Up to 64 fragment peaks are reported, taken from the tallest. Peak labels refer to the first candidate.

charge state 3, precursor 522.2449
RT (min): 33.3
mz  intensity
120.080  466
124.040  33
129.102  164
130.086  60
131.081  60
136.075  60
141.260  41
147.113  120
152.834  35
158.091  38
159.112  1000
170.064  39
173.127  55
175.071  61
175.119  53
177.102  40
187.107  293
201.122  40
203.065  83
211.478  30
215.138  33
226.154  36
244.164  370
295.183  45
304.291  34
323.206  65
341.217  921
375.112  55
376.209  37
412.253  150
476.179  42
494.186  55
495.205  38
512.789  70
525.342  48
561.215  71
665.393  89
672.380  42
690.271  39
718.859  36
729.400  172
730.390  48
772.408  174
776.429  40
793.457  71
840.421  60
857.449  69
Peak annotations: [(147.113, "y1"), (244.164, "y2"), (341.217, "y3"), (412.253, "y4"), (525.342, "y5"), (672.380, "y6"), (729.400, "y7"), (857.449, "y8"), (187.107, "b2"), (561.215, "b6"), (129.102, "y1-H2O"), (130.086, "y1-NH3"), (226.154, "y2-H2O"), (323.206, "y3-H2O"), (665.393, "y7-CH4SO"), (793.457, "y8-CH4SO"), (840.421, "y8-NH3"), (690.271, "b7-H2O"), (159.112, "a2"), (175.071, "internal DS-CO"), (203.065, "internal DS"), (375.112, "internal DSDG"), (120.080, "imm F")]
Best hit: SVDSDGFQGM[Oxidation]LAPPK
Probability correct: 0.90
Theoretical neutral mass: 1563.7239 Da
Precursor error: -7.0 ppm
Matched intensity: 79%
Bonds covered: 10 of 14
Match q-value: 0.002
Taxon: Caenorhabditis elegans
Neutral mass: 1563.713 Da
Order not shown by the fragments: S1-V2, D3-G6

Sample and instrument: Species sampled: Caenorhabditis elegans. Digestion protease: trypsin. Data were collected with HCD fragmentation on Orbitrap Exploris 480.